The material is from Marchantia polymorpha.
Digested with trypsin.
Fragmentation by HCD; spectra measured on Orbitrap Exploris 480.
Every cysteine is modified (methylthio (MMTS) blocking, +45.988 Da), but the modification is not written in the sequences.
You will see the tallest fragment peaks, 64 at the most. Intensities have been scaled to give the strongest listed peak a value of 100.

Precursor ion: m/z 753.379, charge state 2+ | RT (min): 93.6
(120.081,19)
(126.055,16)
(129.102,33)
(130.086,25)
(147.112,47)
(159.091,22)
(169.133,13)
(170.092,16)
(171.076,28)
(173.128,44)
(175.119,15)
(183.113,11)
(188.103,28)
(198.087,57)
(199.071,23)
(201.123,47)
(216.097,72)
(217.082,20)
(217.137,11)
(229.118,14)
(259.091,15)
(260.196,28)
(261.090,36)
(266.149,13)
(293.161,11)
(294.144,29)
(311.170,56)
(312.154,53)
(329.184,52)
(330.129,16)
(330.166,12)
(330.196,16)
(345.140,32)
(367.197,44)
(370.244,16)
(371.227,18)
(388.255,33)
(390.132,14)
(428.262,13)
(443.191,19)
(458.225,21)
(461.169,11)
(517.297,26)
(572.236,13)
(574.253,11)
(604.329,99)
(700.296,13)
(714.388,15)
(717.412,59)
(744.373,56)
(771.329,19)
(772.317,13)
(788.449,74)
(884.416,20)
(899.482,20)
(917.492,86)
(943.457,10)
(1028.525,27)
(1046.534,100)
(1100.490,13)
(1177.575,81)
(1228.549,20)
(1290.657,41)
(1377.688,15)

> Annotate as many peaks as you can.
129.10 is y1-H2O | 130.09 is y1-NH3 | 147.11 is y1 | 173.13 is int. SL-CO | 183.11 is int. SL-H2O | 188.10 is a2 | 198.09 is b2-H2O | 199.07 is b2-NH3 | 201.12 is int. SL | 216.10 is b2 | 217.08 is int. SE | 259.09 is int. EE | 260.20 is y2 | 261.09 is int. ME | 311.17 is b3-H2O | 312.15 is b3-NH3 | 329.18 is b3 | 330.13 is int. EEA | 330.17 is int. LSE | 345.14 is int. SEQ | 370.24 is y3-H2O | 371.23 is y3-NH3 | 388.26 is y3 | 390.13 is int. MEE | 443.19 is b4-NH3 | 458.23 is int. LSEQ | 461.17 is int. MEEA | 517.30 is y4 | 572.24 is b5-NH3 | 604.33 is y5 | 700.30 is b6-H2O | 717.41 is y6 | 744.37 is precursor-H2O 2+ | 771.33 is b7-H2O | 772.32 is b7-NH3 | 788.45 is y7 | 884.42 is b8-H2O | 899.48 is y8-H2O | 917.49 is y8 | 1028.53 is y9-H2O | 1046.53 is y9 | 1100.49 is b10-H2O | 1177.58 is y10 | 1228.55 is b11-H2O | 1290.66 is y11 | 1377.69 is y12

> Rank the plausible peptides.
  QSLMEEALSEQIK | almost certain